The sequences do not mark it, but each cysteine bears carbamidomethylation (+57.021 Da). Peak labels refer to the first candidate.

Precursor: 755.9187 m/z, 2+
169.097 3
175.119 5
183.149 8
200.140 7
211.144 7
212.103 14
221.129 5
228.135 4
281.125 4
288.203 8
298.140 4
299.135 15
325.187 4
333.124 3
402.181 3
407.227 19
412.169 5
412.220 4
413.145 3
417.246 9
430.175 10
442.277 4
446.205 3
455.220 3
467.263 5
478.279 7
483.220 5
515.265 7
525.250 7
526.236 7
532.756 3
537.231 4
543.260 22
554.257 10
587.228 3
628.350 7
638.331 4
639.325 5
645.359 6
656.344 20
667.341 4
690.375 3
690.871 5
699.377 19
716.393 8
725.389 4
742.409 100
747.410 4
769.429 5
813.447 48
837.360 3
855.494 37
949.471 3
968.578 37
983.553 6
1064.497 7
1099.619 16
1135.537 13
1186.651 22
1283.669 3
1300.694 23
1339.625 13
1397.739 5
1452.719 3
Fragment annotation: {"y1": 175.119, "y2": 288.203, "y3": 417.246, "y5": 645.359, "y6": 742.409, "y7": 855.494, "y8": 968.578, "y9": 1099.619, "y10": 1186.651, "y11": 1300.694, "y12": 1397.739, "y12^2": 699.377, "b2": 211.144, "b3": 325.187, "b4": 412.220, "b5": 543.260, "b6": 656.344, "b7": 769.429, "y6-NH3": 725.389, "y11-NH3": 1283.669, "y12-H2O^2": 690.375, "b5-H2O": 525.250, "b5-NH3": 526.236, "b6-H2O": 638.331, "a2": 183.149, "a5": 515.265, "a6": 628.350, "p-NH3^2": 747.410, "PN internal": 212.103, "PNS-H2O internal": 281.125, "PNS internal": 299.135, "NSM internal": 333.124, "PNSM internal": 430.175, "NSML internal": 446.205, "y12-H2O^2 M+1": 690.871}
Top candidate: IPNSMLIPLDELR - 0.99
Chemical formula: C67H115N17O20S | Theoretical neutral mass: 1509.8225 Da | Precursor error: +0.2 ppm | Protein: Rhodanese domain-containing protein (aq_477, O66774) | Position in protein: 40-52 | Organism: Aquifex aeolicus | Neutral mass: 1509.823 Da
Probably mixed in: NILHPMGWDAFGLPAENAAIK/3 at m/z 755.72, with b2 228.135, b4 478.279, y7 716.393, y8 813.447, b8 949.471, y10 983.553, b9 1064.497, b10 1135.537, b12 1339.625, b13 1452.719

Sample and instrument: Organism(s): Aquifex aeolicus. Sample conditions: strain: VF5; material: cells; medium: SME mineral medium with thiosulfate under H2/CO2; time: late exponential phase; extract: total protein extract (5% SDS), S-Trap digestion. Proteolysis was carried out with trypsin. Run on Q Exactive, fragmented with HCD.